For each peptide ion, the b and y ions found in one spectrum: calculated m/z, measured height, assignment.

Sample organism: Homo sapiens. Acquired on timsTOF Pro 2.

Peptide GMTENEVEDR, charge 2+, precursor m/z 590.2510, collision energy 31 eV
    419.159 [6973] [b4]
    419.188 [8452] [y3]
    518.257 [6055] [y4]
    647.299 [10000] [y5]
    662.245 [5142] [b6]
    761.313 [6270] [b7]
    761.342 [6270] [y6]
    890.356 [6270] [b8]
    890.385 [9155] [y7]
    991.433 [9648] [y8]

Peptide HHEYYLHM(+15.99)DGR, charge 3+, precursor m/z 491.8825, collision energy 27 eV
    347.167 [5605] [y3]
    494.203 [4207] [y4]
    567.231 [6494] [b4]
    600.261 [10000] [y9(2+)]
    631.262 [2524] [y5]
    668.791 [8833] [y10(2+)]
    730.294 [4299] [b5]
    1070.472 [4019] [y8]

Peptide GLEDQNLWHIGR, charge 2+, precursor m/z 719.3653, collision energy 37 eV
    232.140 [9800] [y2]
    345.224 [9600] [y3]
    415.182 [7402] [b4]
    482.283 [8267] [y4]
    657.284 [10000] [b6]
    668.363 [9668] [y5]
    770.368 [7798] [b7]
    781.447 [6001] [y6]
    895.490 [6465] [y7]
    956.447 [9331] [b8]
    1023.548 [9668] [y8]
    1093.506 [3733] [b9]
    1138.575 [5532] [y9]
    1267.618 [5469] [y10]

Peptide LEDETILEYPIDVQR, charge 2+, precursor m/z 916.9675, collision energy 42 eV
    487.203 [4231] [b4]
    517.273 [5112] [y4]
    588.251 [7856] [b5]
    701.335 [10000] [b6]
    727.410 [6978] [y6]
    814.419 [5054] [b7]
    890.473 [6704] [y7]
    943.462 [5332] [b8]
    1019.516 [7310] [y8]
    1106.525 [1868] [b9]
    1132.600 [7803] [y9]
    1245.684 [5332] [y10]
    1346.731 [2637] [y11]
    1590.801 [4504] [y13]

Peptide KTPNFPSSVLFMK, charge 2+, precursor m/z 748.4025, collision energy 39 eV
    425.222 [4756] [y3]
    637.374 [6504] [y5]
    811.438 [7974] [y7]
    908.491 [5386] [y8]
    1055.559 [10000] [y9]
    1266.655 [5522] [y11]
    1349.692 [8320] [b12]

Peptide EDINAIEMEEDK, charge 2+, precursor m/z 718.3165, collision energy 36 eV
    245.077 [5127] [b2]
    358.161 [7998] [b3]
    391.182 [7793] [y3]
    472.204 [6357] [b4]
    520.225 [4204] [y4]
    543.241 [8052] [b5]
    651.265 [5947] [y5]
    780.308 [6514] [y6]
    785.368 [7383] [b7]
    893.392 [10000] [y7]
    964.429 [5181] [y8]
    1078.472 [5640] [y9]
    1191.556 [4307] [y10]